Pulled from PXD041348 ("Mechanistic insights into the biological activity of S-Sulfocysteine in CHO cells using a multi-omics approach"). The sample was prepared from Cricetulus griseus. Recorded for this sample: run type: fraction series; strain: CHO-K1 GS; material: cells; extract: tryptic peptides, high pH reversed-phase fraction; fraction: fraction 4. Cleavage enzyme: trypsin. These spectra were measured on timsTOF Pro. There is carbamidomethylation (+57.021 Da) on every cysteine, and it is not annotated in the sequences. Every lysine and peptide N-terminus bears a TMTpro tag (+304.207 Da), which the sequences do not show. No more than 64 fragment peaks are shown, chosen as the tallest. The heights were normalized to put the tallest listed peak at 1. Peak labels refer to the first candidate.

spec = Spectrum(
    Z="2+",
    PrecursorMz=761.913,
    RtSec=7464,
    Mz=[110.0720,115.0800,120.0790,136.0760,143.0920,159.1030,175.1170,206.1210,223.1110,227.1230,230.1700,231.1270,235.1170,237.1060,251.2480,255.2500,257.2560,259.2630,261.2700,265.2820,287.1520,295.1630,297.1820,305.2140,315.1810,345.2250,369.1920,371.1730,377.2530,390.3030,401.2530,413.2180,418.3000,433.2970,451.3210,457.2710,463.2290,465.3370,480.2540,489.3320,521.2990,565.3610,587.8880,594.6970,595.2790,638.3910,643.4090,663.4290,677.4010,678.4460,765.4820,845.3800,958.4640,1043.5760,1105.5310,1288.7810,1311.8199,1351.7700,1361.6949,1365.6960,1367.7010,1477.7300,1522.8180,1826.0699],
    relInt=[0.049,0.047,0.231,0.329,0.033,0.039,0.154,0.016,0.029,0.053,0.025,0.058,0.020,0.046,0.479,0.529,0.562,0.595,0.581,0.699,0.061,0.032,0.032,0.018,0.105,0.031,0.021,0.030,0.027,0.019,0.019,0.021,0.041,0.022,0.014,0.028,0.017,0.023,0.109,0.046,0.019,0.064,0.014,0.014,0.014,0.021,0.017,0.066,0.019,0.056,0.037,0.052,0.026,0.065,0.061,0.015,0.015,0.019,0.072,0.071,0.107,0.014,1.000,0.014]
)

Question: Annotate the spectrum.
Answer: [(175.1170, "y1"), (480.2540, "y4"), (595.2790, "y5"), (845.3800, "y7"), (958.4640, "y8"), (1105.5310, "y9"), (418.3000, "b1"), (565.3610, "b2"), (678.4460, "b3"), (765.4820, "b4"), (1043.5760, "b6"), (463.2290, "y4-NH3"), (390.3030, "a1"), (1522.8180, "prec"), (120.0790, "imm(F)"), (136.0760, "imm(Y)"), (305.2140, "whole tag")]

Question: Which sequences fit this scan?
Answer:
1. LFLSYDYAAR - confident, 99%

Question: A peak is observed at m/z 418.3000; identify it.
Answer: Ion: b1. m/z: 418.3000. Corresponds to the first residue (L), charge 1+.